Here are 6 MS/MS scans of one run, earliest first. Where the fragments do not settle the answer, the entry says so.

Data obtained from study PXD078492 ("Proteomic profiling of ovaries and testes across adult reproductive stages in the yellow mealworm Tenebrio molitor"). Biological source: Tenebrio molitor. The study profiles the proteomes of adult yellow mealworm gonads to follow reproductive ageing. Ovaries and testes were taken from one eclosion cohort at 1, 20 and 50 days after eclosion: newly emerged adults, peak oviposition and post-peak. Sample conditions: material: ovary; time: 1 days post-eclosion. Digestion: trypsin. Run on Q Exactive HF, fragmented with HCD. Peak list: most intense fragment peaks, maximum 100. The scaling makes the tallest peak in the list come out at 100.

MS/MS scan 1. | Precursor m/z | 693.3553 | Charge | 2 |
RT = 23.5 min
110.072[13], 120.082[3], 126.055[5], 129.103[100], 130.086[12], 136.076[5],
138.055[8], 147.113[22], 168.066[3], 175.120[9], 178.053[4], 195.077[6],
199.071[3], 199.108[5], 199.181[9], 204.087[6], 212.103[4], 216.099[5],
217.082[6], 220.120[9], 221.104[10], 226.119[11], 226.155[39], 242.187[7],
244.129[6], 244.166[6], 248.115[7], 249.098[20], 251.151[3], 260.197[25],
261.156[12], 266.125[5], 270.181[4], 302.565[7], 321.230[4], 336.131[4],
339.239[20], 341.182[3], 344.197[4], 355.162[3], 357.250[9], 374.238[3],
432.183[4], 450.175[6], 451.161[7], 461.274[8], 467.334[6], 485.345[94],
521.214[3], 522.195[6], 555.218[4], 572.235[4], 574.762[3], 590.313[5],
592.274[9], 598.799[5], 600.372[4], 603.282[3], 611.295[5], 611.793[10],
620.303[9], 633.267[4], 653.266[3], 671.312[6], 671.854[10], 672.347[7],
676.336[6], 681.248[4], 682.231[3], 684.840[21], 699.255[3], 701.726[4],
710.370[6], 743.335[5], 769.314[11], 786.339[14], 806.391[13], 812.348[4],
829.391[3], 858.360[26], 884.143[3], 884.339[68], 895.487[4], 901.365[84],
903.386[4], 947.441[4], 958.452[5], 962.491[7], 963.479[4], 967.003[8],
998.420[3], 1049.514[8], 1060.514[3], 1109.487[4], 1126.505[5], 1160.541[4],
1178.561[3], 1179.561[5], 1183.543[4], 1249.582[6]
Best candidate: [Carbamyl]-NREEVDDPKLK
Confidence: 50%
Other contenders: none close
Observed mass: 1384.696 Da
Fragment assignments: 129.103 (y1-18) | 485.345 (y4) | 901.365 (b7) | 884.339 (b7-17) | 260.197 (y2) | 147.113 (y1) | 684.840 (precursor-17(2+)) | 339.239 (internal-PKL) | 786.339 (b6) | 130.086 (y1-17) | 769.314 (b6-17) | 611.793 (b10-17(2+)) | 620.303 (b10(2+)) | 242.187 (y2-18) | 467.334 (y4-18) | 671.312 (b5) | 1126.505 (b9) | 611.295 (b10-18(2+)) | 555.218 (b4-17) | 1109.487 (b9-17) | 600.372 (y5) | 341.182 (internal-DPK) | 998.420 (b8)

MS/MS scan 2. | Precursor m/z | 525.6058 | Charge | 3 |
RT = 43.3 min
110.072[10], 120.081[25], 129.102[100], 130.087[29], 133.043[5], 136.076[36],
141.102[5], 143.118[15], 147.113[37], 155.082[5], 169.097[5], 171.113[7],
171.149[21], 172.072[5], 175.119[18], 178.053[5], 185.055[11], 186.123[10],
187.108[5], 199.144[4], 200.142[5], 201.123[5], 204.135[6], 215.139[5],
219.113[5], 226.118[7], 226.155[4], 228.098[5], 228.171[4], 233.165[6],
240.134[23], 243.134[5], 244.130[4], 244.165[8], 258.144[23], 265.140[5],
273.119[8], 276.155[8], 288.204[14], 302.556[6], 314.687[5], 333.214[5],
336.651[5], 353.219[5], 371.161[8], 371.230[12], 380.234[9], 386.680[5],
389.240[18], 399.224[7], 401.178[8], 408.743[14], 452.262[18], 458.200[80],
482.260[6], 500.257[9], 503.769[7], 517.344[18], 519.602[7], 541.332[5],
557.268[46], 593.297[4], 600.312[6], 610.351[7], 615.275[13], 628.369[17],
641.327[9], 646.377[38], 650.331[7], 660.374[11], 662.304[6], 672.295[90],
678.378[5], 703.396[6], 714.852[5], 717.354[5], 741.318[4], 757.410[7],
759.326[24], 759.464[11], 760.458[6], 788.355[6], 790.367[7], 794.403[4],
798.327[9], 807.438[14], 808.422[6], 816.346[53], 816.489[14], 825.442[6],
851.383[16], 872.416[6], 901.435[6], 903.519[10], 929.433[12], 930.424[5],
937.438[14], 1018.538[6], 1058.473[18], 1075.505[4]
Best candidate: [Carbamidomethyl]-REDVDSGLEKLEK
Confidence: 30%
Other contenders: RE[Carbamidomethyl]DVDSGLEKLEK, probability 25%; RED[Carbamidomethyl]VDSGLEKLEK, probability 15%
Observed mass: 1573.796 Da
Fragment assignments under the best match: 129.102 (y1-18) | 672.295 (b5) | 458.200 (b3) | 816.346 (b7) | 557.268 (b4) | 646.377 (y5) | 147.113 (y1) | 130.087 (y1-17) | 759.326 (b6) | 258.144 (y2-18) | 1058.473 (b9) | 389.240 (y3) | 452.262 (y8(2+)) | 628.369 (y5-18) | 143.118 (internal-GL-28) | 816.489 (y7) | 408.743 (y7(2+)) | 371.230 (y3-18) | 929.433 (b8) | 759.464 (y6) | 903.519 (y8) | 641.327 (b11-18(2+)) | 380.234 (y6(2+)) | 276.155 (y2) | 371.161 (b6-18(2+)) | 519.602 (precursor-18(3+)) | 650.331 (b11(2+)) | 171.113 (internal-GL) | 1018.538 (y9) | 788.355 (a7) | 901.435 (a8) | 336.651 (b5(2+)) | 714.852 (b12(2+)) | 314.687 (y5-18(2+)) | 243.134 (internal-LE) | 215.139 (internal-LE-28) | 741.318 (b6-18)

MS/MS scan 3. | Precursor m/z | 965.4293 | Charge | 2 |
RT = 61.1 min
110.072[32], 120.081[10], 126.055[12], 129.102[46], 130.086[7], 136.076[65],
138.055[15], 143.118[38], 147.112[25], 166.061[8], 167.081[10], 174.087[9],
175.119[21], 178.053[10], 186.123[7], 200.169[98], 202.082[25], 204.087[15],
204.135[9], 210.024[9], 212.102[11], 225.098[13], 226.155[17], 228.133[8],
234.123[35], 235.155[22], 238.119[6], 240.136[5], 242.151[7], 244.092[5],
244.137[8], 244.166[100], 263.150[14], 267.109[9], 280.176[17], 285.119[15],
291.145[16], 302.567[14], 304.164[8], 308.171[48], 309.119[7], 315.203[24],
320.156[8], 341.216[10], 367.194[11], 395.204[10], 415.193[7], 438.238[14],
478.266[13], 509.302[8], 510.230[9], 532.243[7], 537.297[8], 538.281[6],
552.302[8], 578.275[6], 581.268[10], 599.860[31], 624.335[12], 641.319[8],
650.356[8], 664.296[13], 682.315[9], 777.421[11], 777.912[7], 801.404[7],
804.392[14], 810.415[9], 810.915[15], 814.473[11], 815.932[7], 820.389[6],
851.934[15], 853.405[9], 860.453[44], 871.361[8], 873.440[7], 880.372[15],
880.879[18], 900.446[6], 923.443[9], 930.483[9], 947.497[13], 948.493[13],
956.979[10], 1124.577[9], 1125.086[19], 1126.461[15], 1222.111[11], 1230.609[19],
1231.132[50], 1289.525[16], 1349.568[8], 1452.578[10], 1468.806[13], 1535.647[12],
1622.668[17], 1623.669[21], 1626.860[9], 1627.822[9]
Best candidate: [Carbamidomethyl]-LHSDATVDDDYYYAPK
Confidence: 65%
Other contenders: LH[Carbamidomethyl]SDATVDDDYYYAPK, probability 15%
Observed mass: 1928.844 Da
Fragment assignments under the best match: 244.166 (y2) | 136.076 (imm Y) | 308.171 (b2) | 129.102 (y1-18) | 143.118 (a1) | 110.072 (imm H) | 147.112 (y1) | 315.203 (y3) | 1623.669 (y14 M+1) | 880.879 (y15(2+) M+1) | 280.176 (a2) | 1622.668 (y14) | 226.155 (y2-18) | 1289.525 (b11) | 1126.461 (b10) | 880.372 (y15(2+)) | 804.392 (y6) | 478.266 (y4) | 664.296 (b6-18) | 1535.647 (y13) | 1452.578 (b12) | 395.204 (b3) | 581.268 (b5) | 510.230 (b4) | 682.315 (b6) | 871.361 (y15-18(2+)) | 130.086 (y1-17)

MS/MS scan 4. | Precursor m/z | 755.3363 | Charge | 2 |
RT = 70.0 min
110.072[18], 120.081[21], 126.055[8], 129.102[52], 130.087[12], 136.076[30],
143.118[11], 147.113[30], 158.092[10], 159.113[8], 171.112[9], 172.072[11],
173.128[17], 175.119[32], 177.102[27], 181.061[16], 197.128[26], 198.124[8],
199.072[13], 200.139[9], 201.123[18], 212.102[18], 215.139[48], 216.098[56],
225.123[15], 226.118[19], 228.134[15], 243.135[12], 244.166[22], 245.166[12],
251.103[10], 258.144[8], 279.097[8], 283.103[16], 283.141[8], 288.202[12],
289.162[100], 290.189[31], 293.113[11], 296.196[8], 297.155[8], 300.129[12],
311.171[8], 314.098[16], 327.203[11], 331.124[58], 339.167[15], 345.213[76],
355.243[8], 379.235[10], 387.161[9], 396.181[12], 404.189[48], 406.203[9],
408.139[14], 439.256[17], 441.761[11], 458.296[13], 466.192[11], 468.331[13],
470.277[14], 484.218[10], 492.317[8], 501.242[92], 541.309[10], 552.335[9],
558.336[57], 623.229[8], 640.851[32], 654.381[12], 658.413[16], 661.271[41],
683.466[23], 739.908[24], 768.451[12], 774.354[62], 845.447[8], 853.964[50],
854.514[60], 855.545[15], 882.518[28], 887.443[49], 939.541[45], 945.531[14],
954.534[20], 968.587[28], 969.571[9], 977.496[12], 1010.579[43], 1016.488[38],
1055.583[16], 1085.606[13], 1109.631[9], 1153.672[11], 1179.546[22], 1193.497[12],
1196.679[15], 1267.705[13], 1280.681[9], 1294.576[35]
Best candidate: SQDYELLC[Carbamidomethyl]PN[Deamidated]GGR
Confidence: 98%
Other contenders: none close
Modifications: carbamidomethylation on C8 and deamidation on N10; Calculated monoisotopic mass: 1508.6566 Da; Bonds covered: 10 of 12; Source protein: Transferrin-like domain-containing protein (GEV33_008718, A0A8J6LC27); Taxon: Tenebrio molitor; Observed mass: 1508.658 Da
Fragment assignments: 289.162 (y3) | 501.242 (y5) | 774.354 (y7) | 331.124 (b3) | 216.098 (b2) | 887.443 (y8) | 404.189 (y4) | 661.271 (y6) | 1016.488 (y9) | 1294.576 (y11) | 175.119 (y1) | 136.076 (imm Y) | 1179.546 (y10) | 314.098 (b3-17) | 408.139 (internal-DYE) | 199.072 (b2-17) | 484.218 (y5-17) | 158.092 (y1-17) | 387.161 (y4-17) | 623.229 (b5)

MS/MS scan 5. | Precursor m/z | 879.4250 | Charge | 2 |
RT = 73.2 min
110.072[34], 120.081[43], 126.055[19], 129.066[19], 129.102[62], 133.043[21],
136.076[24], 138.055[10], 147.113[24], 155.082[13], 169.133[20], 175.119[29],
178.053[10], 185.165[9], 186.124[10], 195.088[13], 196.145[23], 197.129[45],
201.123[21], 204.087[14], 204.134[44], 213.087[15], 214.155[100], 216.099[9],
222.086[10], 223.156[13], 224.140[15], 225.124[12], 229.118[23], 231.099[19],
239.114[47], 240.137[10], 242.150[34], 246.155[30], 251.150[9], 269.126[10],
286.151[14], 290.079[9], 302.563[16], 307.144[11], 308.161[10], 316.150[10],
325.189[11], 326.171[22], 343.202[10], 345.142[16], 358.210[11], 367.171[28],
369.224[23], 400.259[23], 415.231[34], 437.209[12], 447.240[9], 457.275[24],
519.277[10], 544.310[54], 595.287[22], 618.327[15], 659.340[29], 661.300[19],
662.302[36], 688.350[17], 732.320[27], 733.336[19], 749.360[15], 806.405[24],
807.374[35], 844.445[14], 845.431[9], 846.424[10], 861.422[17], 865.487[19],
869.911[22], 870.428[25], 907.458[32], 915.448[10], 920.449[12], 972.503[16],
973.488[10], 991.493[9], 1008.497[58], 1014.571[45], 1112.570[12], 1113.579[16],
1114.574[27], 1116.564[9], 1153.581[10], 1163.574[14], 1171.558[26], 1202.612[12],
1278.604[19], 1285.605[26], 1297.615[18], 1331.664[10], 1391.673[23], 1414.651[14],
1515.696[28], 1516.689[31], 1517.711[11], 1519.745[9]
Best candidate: QITENYTTFDSGPVGK as its M+1 isotope
Confidence: 99%
Other contenders: none close
Modifications: none; Calculated monoisotopic mass: 1755.8315 Da; Bonds covered: 13 of 15; Source protein: ABC transporter domain-containing protein (GEV33_010801, A0A8J6H522); Taxon: Tenebrio molitor; Observed mass: 1756.835 Da (M+1 peak)
Fragment assignments: 214.155 (a2) | 129.102 (y1-18) | 1008.497 (y10) | 544.310 (y6) | 204.134 (y2) | 120.081 (imm F) | 242.150 (b2) | 907.458 (y9) | 1516.689 (y14 M+1) | 659.340 (y7) | 1515.696 (y14) | 732.320 (b6-17) | 1171.558 (y11) | 1285.605 (y12) | 806.405 (y8) | 136.076 (imm Y) | 457.275 (y5) | 147.113 (y1) | 400.259 (y4) | 326.171 (b3-17) | 869.911 (precursor-18(2+)) | 345.142 (internal-TEN) | 749.360 (b6) | 224.140 (b2-18) | 1414.651 (y13) | 225.124 (b2-17) | 325.189 (b3-18) | 343.202 (b3) | 186.124 (y2-18)

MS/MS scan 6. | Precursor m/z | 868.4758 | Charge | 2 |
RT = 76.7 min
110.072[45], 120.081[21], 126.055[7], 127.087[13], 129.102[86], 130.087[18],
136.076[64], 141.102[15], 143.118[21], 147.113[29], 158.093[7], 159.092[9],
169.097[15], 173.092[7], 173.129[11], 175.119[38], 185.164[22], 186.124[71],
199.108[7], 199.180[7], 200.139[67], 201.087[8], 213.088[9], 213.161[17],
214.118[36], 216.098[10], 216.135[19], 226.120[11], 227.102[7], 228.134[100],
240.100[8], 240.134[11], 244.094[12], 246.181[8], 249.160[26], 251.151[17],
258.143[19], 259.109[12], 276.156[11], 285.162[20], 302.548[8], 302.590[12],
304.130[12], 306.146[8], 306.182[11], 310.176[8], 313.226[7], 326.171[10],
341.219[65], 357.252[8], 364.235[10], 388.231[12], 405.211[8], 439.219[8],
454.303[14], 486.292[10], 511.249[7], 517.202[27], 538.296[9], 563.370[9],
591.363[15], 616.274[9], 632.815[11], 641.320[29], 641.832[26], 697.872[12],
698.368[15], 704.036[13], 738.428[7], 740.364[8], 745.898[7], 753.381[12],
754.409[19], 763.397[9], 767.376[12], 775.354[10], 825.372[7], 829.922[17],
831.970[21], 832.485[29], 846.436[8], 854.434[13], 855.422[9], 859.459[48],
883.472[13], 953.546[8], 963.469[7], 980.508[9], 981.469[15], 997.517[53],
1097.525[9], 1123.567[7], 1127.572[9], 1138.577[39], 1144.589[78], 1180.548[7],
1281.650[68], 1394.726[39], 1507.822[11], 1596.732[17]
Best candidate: NIILHFNQNGPVNVR as its M+1 isotope
Confidence: 99%
Other contenders: none close
Modifications: none; Calculated monoisotopic mass: 1733.9325 Da; Bonds covered: 8 of 14; Observed mass: 1734.937 Da (M+1 peak)
Fragment assignments: 228.134 (b2) | 1144.589 (y10) | 186.124 (internal-VN-28) | 1281.650 (y11) | 200.139 (a2) | 341.219 (b3) | 997.517 (y9) | 859.459 (precursor-17(2+)) | 110.072 (imm H) | 1394.726 (y12) | 175.119 (y1) | 214.118 (internal-VN) | 641.320 (y11(2+)) | 120.081 (imm F) | 754.409 (y13(2+)) | 251.151 (internal-LH) | 698.368 (y12(2+) M+1) | 591.363 (b5) | 454.303 (b4) | 883.472 (y8) | 388.231 (y3) | 697.872 (y12(2+)) | 632.815 (y11-17(2+)) | 1507.822 (y13) | 364.235 (internal-ILH) | 563.370 (a5) | 1127.572 (y10-17) | 738.428 (b6) | 313.226 (a3) | 745.898 (y13-17(2+)) | 158.093 (y1-17)